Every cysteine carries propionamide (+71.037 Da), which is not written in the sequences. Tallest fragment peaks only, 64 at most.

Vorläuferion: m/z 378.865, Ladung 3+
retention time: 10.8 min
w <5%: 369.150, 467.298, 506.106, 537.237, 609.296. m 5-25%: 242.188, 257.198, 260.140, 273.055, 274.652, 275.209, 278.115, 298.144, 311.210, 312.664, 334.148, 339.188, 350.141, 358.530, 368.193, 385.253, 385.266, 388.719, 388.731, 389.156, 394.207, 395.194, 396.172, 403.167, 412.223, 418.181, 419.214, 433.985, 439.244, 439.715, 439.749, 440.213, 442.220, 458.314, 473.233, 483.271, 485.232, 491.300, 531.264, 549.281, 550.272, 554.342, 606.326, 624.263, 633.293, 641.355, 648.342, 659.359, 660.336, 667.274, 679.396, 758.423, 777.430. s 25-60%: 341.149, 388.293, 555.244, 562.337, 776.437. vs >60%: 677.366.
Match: QETVDCLKK - very strong, 99%
Molecular formula: C47H83N13O17S | Explained intensity: 56% | Bond coverage: 6 of 8 | Residues whose order the peaks leave open: Q1-E2
Fragment assignments: 242.188 internal-LK; 257.198 y2-H2O; 275.209 y2; 339.188 y5++; 341.149 b3-H2O; 388.293 y3; 388.719 y6++; 403.167 internal-DCL; 439.244 y7++; 440.213 b4-H2O; 531.264 internal-DCLK; 555.244 b5-H2O; 562.337 y4; 659.359 y5-H2O; 660.336 y5-NH3; 677.366 y5; 758.423 y6-H2O; 776.437 y6

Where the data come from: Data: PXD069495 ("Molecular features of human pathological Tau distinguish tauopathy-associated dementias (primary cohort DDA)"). Organism(s): Homo sapiens. The sample: material: cerebral cortex; clinical group: chronic traumatic encephalopathy; extract: sarkosyl-insoluble fraction. Peptides were generated by digestion with trypsin. MS used: timsTOF Pro.